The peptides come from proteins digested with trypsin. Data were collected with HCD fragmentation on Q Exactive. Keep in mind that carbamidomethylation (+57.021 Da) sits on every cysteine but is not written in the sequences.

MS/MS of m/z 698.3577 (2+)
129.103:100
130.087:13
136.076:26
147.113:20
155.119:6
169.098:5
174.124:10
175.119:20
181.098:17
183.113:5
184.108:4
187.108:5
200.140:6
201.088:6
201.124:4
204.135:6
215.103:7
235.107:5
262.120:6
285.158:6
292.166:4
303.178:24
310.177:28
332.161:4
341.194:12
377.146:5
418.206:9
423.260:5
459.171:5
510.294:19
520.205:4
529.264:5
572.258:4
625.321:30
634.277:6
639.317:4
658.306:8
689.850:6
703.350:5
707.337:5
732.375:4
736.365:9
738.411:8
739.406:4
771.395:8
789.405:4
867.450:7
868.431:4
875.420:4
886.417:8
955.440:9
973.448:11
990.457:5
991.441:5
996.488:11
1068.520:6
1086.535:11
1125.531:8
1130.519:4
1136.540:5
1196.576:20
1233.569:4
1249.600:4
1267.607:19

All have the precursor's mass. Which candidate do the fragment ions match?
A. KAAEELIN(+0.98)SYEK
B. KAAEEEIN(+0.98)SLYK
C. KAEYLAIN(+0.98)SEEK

B fits best. Ion types: b and y; matched: 9 for A, 19 for B and 5 for C.

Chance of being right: 0.99
Ions assigned: 129.103 is y1-H2O | 625.321 is y5 | 310.177 is y2 | 136.076 is immonium Y | 1196.576 is y10 | 147.113 is y1 | 510.294 is y4 | 1267.607 is y11 | 130.087 is y1-NH3 | 973.448 is b9 | 1086.535 is b10 | 996.488 is y8 | 955.440 is b9-H2O | 771.395 is b7 | 886.417 is b8 | 738.411 is y6 | 1125.531 is y9 | 658.306 is b6 | 867.450 is y7 | 689.850 is prec-NH3++ | 1068.520 is b10-H2O | 200.140 is b2 | 201.088 is internal AE | 459.171 is internal AEEE | 423.260 is y3 | 529.264 is b5 | 183.113 is b2-NH3 | 1249.600 is b11 | 201.124 is internal SL | 292.166 is y2-H2O